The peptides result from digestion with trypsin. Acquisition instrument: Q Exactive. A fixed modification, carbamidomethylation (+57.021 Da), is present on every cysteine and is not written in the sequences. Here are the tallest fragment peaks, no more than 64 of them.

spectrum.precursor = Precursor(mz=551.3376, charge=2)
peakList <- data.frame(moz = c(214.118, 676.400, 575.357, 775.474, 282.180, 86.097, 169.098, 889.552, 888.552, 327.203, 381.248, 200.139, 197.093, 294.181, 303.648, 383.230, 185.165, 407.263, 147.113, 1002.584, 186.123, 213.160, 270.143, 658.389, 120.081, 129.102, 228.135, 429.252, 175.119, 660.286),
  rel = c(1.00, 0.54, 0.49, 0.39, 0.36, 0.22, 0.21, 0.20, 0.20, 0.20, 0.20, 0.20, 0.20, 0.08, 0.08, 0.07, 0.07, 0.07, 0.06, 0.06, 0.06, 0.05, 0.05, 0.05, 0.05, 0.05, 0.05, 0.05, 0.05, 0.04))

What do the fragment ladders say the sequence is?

The precursor's neutral mass is 1100.661 Da, given m/z 551.3376 and charge 2+.

y ladder (C-terminus first), start = water + proton (19.018):
y1 147.113: +128.095 = K
y2 294.181: +147.068 = F
y3 407.263: +113.082 = L/I
y5 575.357: +168.094 = a gap that may be A + P (this step gives no order)
y6 676.400: +101.043 = T
y7 775.474: +99.074 = V
y8 888.552: +113.078 = L/I
y9 1002.584: +114.032 = N
Last y -> MH+ (whole peptide): 99.08 = V

b ladder, read from the N-terminal end, beginning with a proton (1.007):
b2 214.118: +213.111 = a gap that may be G + R, or N + V (this step gives no order)
b3 327.203: +113.085 = L/I

Reading, N- to C-terminus: VNLVT(168.094 Da)LFK (unresolved stretches are given as masses). I and L are not distinguished.

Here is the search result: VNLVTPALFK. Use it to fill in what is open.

Gap 168.094 -> PA (168.090)
The whole peptide comes to 1100.659 Da, against 1100.661 measured.

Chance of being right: 0.99
Matched peaks: 86.097 (imm. L/I); 120.081 (imm. F); 129.102 (y1-H2O); 147.113 (y1); 169.098 (PA internal); 185.165 (LV-CO internal); 186.123 (a2); 197.093 (b2-NH3); 200.139 (NL-CO internal); 213.160 (LV internal); 214.118 (b2); 228.135 (NL internal); 270.143 (TPA internal); 282.180 (PAL internal); 294.181 (y2); 327.203 (b3); 383.230 (TPAL internal); 407.263 (y3); 429.252 (PALF internal); 575.357 (y5); 658.389 (y6-H2O); 676.400 (y6); 775.474 (y7); 888.552 (y8); 889.552 (y8 M+1); 1002.584 (y9)